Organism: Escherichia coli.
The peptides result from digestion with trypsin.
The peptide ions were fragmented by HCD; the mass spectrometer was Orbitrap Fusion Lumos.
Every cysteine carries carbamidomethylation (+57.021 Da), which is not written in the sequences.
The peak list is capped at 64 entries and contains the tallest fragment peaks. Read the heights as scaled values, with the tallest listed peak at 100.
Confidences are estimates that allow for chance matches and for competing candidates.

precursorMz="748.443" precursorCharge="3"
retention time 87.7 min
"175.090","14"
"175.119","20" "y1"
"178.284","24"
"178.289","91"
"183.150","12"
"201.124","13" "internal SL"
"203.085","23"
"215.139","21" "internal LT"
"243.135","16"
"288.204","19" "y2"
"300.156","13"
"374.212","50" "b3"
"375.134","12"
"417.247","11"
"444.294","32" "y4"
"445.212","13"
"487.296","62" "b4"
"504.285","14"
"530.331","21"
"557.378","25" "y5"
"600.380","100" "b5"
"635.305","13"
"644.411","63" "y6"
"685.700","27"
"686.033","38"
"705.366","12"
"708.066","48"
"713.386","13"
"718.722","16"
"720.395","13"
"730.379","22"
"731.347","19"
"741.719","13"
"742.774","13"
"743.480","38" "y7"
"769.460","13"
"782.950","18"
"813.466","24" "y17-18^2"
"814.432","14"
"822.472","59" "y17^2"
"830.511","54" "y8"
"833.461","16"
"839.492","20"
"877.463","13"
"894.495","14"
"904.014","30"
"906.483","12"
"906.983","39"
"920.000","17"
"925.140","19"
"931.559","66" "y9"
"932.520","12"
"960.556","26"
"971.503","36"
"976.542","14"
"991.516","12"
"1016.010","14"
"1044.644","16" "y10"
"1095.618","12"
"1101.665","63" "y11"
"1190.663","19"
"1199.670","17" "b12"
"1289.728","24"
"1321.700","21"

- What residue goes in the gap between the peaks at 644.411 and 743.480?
  Here the gap is 99.069, a match for valine (V) with its residue mass of 99.068.

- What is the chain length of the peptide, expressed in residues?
  The peptide has 22 residues.

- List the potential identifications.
  - IIM[Oxidation]LIPTGTSVGLTSVSLGVIR	99%

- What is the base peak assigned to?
  Ion b5 is the peak at m/z 600.380: the first 5 residues (IIMLI), charge 1+.

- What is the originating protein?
  Phosphate acetyltransferase (pta, P0A9M8), residues 4 to 25.

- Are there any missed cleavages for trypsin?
  Zero.